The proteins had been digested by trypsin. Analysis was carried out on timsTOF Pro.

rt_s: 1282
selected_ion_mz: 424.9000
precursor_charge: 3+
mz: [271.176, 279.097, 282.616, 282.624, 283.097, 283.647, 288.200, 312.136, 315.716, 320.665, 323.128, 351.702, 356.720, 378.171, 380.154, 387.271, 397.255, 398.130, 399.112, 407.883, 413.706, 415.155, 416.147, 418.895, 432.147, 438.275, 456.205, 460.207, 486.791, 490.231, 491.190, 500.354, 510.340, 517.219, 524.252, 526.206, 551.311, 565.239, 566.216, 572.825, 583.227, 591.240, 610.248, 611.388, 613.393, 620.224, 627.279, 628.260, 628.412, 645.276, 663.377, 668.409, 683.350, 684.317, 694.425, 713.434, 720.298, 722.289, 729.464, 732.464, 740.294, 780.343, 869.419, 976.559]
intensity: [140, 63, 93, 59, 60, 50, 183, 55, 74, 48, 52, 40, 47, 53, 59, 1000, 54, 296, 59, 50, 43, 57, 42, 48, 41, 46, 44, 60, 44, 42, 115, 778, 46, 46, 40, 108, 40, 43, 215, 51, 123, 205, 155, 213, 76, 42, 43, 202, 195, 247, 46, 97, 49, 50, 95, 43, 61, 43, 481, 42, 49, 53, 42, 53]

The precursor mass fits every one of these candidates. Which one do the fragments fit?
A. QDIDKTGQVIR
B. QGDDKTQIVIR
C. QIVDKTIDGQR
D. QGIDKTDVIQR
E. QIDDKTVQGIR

Answer: B, QGDDKTQIVIR. Matched b and y ions stand at 3 for A, 9 for B, 1 for C, 1 for D and 2 for E.

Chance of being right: 99%
Peak assignments:
y3+	387.271
y4+	500.354
y6+	729.464
b4-H2O+	398.130
b6+	645.276
y5-NH3+	611.388
b6-NH3+	628.260
y5+	628.412
y2+	288.200
y2-NH3+	271.176
b4-NH3+	399.112
b7-H2O++	378.171
y10++	572.825
p-H2O+++	418.895
y6-NH3++	356.720
y8++	486.791
b6-H2O+	627.279
b4+	416.147